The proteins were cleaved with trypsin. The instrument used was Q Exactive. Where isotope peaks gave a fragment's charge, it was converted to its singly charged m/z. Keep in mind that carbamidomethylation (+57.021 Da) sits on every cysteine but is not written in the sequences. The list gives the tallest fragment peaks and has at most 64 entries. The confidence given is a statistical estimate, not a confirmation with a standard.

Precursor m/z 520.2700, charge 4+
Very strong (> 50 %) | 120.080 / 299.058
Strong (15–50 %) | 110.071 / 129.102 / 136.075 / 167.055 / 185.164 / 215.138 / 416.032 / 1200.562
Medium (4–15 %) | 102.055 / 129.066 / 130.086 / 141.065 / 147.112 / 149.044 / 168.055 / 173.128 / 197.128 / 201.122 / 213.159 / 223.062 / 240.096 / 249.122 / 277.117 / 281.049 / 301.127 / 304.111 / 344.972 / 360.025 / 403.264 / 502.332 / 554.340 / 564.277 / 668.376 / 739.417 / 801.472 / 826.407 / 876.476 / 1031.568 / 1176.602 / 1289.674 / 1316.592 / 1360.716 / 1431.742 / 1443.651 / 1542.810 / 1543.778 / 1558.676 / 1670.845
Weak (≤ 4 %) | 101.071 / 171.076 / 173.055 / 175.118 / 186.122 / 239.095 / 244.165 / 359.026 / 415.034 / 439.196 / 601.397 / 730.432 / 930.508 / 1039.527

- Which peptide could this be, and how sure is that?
  ELFEQAALHYHANPRPGK
Confidence: firm
Other contenders: none close

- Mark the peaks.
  {"120.080": "imm(F)", "129.102": "y1-H2O+", "136.075": "imm(Y)", "110.071": "imm(H)", "215.138": "a2+", "1542.810": "y14-NH3+", "147.112": "y1+", "1176.602": "y10+", "1360.716": "y12+", "1431.742": "y13+", "102.055": "a1+", "554.340": "y5+", "876.476": "y8+", "739.417": "y7+", "1670.845": "y15-H2O+", "130.086": "y1-NH3+", "668.376": "y6+", "1289.674": "y11+", "186.122": "y2-H2O+", "1039.527": "b9+", "101.071": "imm(Q)"}

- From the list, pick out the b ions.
  b9.

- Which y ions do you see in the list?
  y1, y5, y6, y7, y8, y10, y11, y12 and y13.